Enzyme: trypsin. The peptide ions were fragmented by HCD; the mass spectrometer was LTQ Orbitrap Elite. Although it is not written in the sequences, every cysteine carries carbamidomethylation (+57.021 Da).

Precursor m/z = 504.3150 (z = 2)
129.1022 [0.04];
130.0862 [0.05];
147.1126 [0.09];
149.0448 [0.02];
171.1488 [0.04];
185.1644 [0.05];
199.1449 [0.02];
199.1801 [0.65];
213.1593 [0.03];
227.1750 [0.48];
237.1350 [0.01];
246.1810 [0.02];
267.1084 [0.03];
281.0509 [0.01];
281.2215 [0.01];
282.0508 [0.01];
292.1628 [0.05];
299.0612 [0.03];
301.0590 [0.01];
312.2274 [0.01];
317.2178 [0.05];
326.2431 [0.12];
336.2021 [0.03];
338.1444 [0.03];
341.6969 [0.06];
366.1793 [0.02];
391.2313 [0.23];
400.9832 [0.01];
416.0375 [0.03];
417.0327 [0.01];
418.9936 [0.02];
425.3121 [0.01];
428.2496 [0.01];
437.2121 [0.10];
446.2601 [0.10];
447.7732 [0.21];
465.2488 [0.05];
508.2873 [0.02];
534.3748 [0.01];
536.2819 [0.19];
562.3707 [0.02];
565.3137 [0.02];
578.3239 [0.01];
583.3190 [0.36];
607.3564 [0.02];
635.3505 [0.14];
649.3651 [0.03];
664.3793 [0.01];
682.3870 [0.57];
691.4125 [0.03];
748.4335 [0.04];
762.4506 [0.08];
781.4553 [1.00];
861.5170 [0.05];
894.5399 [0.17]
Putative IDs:
1) LLVVHEAVK (confidence 0.65)
2) ILVVHEAVK (confidence 0.30)
Observed mass: 1006.615 Da
Matched peaks, assuming the first:
y(1)-H2O 129.1022
y(1)-NH3 130.0862
y(1) 147.1126
internal VV-CO 171.1488
internal LV-CO 185.1644
internal VV 199.1449
a(2) 199.1801
internal LV 213.1593
b(2) 227.1750
internal VH 237.1350
y(2) 246.1810
internal HE 267.1084
y(5) 2+ 292.1628
internal LVV 312.2274
y(3) 317.2178
b(3) 326.2431
internal VVH 336.2021
internal HEA 338.1444
y(6) 2+ 341.6969
internal VHE 366.1793
y(7) 2+ 391.2313
b(4) 425.3121
y(4)-H2O 428.2496
internal VHEA 437.2121
y(4) 446.2601
y(8) 2+ 447.7732
a(5) 534.3748
b(5) 562.3707
y(5)-H2O 565.3137
y(5) 583.3190
y(6)-H2O 664.3793
y(6) 682.3870
b(6) 691.4125
b(7) 762.4506
y(7) 781.4553
b(8) 861.5170
y(8) 894.5399